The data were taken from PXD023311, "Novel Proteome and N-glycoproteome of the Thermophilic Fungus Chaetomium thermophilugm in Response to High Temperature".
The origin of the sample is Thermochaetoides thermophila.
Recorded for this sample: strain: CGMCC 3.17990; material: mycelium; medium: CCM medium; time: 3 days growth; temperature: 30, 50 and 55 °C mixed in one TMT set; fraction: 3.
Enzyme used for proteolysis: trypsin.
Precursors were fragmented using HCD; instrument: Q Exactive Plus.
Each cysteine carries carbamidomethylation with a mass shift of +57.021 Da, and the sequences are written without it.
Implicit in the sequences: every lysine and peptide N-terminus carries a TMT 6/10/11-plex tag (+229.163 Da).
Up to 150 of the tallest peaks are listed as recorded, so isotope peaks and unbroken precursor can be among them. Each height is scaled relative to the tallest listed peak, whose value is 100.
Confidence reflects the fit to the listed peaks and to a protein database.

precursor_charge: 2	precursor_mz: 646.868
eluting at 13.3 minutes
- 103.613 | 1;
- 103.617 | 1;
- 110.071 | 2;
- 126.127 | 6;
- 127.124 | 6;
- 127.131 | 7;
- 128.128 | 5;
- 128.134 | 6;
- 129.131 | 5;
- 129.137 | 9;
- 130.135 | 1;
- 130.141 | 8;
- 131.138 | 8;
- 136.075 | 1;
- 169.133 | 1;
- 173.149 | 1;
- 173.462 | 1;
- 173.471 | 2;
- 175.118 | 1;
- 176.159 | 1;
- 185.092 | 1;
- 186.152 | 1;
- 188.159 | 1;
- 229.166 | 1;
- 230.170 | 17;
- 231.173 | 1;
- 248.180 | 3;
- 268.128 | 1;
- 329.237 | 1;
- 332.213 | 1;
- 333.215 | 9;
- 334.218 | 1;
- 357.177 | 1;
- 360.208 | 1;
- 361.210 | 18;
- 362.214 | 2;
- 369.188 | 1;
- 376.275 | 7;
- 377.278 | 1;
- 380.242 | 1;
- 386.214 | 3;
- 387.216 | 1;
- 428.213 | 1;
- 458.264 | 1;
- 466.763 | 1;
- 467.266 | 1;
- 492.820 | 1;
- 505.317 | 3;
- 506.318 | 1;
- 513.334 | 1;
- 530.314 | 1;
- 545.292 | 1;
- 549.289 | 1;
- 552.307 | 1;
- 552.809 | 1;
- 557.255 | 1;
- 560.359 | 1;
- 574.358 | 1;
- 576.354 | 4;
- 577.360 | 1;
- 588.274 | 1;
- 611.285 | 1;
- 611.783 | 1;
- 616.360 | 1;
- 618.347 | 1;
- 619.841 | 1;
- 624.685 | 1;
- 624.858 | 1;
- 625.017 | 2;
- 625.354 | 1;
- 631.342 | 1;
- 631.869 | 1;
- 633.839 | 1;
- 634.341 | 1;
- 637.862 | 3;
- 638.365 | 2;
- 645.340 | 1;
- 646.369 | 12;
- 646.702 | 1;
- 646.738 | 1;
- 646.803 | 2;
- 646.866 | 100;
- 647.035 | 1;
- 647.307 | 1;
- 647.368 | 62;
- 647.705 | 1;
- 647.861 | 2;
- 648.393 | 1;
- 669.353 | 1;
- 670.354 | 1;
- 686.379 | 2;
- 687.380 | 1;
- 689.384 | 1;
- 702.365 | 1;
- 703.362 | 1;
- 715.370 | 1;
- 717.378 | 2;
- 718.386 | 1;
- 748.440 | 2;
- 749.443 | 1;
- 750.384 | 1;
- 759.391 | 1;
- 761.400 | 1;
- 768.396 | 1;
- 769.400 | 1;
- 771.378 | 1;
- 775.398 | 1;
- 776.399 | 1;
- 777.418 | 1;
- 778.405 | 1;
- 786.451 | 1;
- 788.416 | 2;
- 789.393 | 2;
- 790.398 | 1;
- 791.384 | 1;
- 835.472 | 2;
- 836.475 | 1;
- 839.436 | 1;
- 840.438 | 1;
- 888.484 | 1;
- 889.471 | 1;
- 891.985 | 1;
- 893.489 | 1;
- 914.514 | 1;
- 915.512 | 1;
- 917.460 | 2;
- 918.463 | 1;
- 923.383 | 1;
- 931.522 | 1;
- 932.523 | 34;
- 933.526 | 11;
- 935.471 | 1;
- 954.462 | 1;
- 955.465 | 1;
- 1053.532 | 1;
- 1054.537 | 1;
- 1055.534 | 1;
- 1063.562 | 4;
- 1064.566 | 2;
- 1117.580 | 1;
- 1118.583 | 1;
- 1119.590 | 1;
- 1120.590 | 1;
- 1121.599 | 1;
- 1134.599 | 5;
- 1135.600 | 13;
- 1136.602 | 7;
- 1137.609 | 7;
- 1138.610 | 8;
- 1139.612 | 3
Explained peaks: y1 (376.275), y2 (505.317), y3 (576.354), y5 (748.440), y6 (835.472), y7 (932.523), y7(2+) (466.763), b1 (361.210), b2 (458.264), b3 (545.292), b5 (717.378), b6 (788.416), b7 (917.460), y7-18 (914.514), a1 (333.215), a5 (689.384), precursor-18(2+) (637.862), precursor(2+) (646.866), internal PS (185.092), internal PSTA (357.177), internal PSTAA (428.213), internal PSTAAE (557.255), intact tag (230.170), reporter ion (126.127), reporter ion (127.124), reporter ion (127.131), reporter ion (128.128), reporter ion (128.134), reporter ion (129.131), reporter ion (129.137), reporter ion (130.135), reporter ion (130.141), reporter ion (131.138), intact tag iso1 (231.173), a1 iso1 (334.218), b1 iso1 (362.214), y1 iso1 (377.278), y7(2+) iso1 (467.266), y2 iso1 (506.318), y3 iso1 (577.360), precursor-18(2+) iso1 (638.365), precursor(2+) iso1 (647.368), b5 iso1 (718.386), y5 iso1 (749.443), y6 iso1 (836.475), y7-18 iso1 (915.512), b7 iso1 (918.463), y7 iso1 (933.526)
Candidate: MPSTAAEK - very strong, 99%
Elemental formula: C50[13C]8H99N11[15N]2O17S | Share of listed intensity explained: 72% | Species: Chaetomium thermophilum | Observed mass: 1291.721 Da | Order not fixed by the main ion series: T4-A5